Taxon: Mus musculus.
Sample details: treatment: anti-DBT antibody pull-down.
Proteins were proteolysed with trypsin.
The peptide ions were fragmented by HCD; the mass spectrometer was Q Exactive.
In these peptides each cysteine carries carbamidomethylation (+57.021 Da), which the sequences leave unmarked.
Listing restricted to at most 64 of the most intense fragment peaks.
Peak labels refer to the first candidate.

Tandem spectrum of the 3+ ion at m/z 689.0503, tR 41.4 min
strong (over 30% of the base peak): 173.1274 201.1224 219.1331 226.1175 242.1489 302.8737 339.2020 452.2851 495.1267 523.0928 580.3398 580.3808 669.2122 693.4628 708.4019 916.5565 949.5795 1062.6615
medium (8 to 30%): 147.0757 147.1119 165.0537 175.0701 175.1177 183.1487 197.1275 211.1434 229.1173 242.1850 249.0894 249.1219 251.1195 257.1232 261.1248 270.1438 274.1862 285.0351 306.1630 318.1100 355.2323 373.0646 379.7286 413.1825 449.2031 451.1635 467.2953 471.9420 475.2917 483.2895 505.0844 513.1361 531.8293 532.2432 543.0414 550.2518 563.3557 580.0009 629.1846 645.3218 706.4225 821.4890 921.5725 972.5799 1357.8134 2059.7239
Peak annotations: 219.1331 (y2 +SI), 306.1630 (y3 +S), 242.1850 (b2 +KI), 467.2953 (b4 +PQ), 580.3808 (b5 +I), 693.4628 (b6 +L), 949.5795 (b8 +QQ), 475.2917 (b8²⁺), 1062.6615 (b9 +I), 531.8293 (b9²⁺), 201.1224 (y2-H2O), 563.3557 (b5-NH3), 339.2020 (internal IPQ), 355.2323 (internal QIL), 449.2031 (internal STM(+15.99)L), 452.2851 (internal IPQI), 483.2895 (internal QILQ), 580.3398 (internal PQILQ), 708.4019 (internal PQILQQ)
Putative peptide: KIPQILQQIFTSTM(+15.99)LSSI at M+1 (confidence 90%)
Formula: C93H158N22O28S
Theoretical neutral mass: 2063.1337 Da
From protein: von Willebrand factor A domain-containing protein 8 (Vwa8, Q8CC88)
Protein positions: 1888-1905
Organism: Mus musculus
Precursor neutral mass: 2064.129 Da (M+1 peak)
Order taken from the database: K1-I2, P3-Q4, F10-L15, S17-I18